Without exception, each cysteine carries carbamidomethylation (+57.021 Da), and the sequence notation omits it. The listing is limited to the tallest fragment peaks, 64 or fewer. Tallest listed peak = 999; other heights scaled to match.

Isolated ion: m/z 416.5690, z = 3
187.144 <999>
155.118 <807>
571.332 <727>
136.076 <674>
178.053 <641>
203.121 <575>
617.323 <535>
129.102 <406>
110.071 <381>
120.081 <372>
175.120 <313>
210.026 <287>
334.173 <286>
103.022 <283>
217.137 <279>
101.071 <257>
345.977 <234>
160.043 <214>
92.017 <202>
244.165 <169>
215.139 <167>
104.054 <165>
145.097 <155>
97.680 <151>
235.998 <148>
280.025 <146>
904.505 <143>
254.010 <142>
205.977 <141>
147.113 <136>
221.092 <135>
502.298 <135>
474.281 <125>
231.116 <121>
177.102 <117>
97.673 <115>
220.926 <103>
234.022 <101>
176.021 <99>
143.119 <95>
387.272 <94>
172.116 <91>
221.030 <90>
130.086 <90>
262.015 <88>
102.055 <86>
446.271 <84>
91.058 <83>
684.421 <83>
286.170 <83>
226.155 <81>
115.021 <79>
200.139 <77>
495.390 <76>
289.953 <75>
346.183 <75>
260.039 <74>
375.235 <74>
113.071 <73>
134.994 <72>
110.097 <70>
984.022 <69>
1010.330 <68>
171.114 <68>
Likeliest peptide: VMLGYLPKGNR
Chance of being right: 0.99
Other contenders: none in contention
PTMs: none
Share of listed intensity explained: 23%
Cleavages seen: 7 of 10
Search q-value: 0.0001
Measured neutral mass: 1246.685 Da
Fragment annotation:
- y5, 571.332
- imm Y, 136.076
- a2, 203.121
- y1, 175.120
- imm M, 104.054
- y8, 904.505
- y4, 474.281
- b2, 231.116
- y6, 684.421
- y5++, 286.170
- y3, 346.183

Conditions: Species in the dataset: Leishmania tarentolae and Trypanosoma cruzi cruzi. Proteins were proteolysed with trypsin. These are HCD spectra acquired on Q Exactive.